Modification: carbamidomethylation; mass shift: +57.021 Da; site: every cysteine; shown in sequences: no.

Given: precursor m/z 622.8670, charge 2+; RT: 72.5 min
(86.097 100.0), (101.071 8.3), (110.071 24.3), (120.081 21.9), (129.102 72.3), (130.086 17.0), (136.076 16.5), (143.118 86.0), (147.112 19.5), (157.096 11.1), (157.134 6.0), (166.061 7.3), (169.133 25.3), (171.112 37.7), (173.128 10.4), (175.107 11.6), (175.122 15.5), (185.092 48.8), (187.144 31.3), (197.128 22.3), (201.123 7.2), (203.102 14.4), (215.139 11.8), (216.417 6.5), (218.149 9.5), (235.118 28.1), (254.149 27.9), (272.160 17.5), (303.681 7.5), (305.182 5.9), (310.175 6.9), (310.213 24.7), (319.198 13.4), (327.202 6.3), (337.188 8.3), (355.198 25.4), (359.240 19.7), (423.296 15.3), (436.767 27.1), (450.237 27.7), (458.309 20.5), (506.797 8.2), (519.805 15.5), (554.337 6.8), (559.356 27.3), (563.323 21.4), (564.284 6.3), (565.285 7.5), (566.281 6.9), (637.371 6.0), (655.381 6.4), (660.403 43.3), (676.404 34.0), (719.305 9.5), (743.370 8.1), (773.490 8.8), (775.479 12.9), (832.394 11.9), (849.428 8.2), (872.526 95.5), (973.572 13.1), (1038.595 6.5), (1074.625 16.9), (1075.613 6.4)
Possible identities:
- GITTPVLIMTAK - 0.99
Mods: none
Elemental formula: C56H101N13O16S
Error: -1.2 ppm
Matched intensity: 69%
Protein: Response regulator transcription factor (IGS65_002625, A0AAX1K4K9)
Protein's organism: Streptococcus mutans
Neutral mass: 1243.719 Da
Interpreted peaks: 86.10 Imm-L/I; 872.53 y8; 143.12 a2; 129.10 y1-H2O; 185.09 int. TT-H2O; 171.11 b2; 676.40 y6; 187.14 int. IT-CO; 254.15 b3-H2O; 450.24 y4; 436.77 y8++; 355.20 b4-H2O; 169.13 int. PV-CO; 310.21 int. PVL; 197.13 int. PV; 563.32 y5; 147.11 y1; 272.16 b3; 130.09 y1-NH3; 1074.63 y10; 423.30 int. PVLI; 203.10 int. TT; 319.20 y3; 973.57 y9; 775.48 y7; 215.14 int. IT; 175.11 int. TT-CO; 218.15 y2; 201.12 y2-NH3; 554.34 int. PVLIM; 655.38 int. PVLIMT
Likely also present: SKPHVNIGTIGHVDHGKTTLTAAITTVLAR (5+), giving 359.24 y3; 458.31 y4; 559.36 y5; 660.40 y6; 773.49 y7

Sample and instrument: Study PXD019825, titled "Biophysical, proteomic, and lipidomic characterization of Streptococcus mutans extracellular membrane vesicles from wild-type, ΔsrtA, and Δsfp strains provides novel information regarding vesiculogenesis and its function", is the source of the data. Sample species: Streptococcus mutans serotype C. Sample details: material: cytoplasmic membrane; medium: Terleckyj defined medium; genotype: wild type. Protein digestion was performed with trypsin. Run on Q Exactive HF.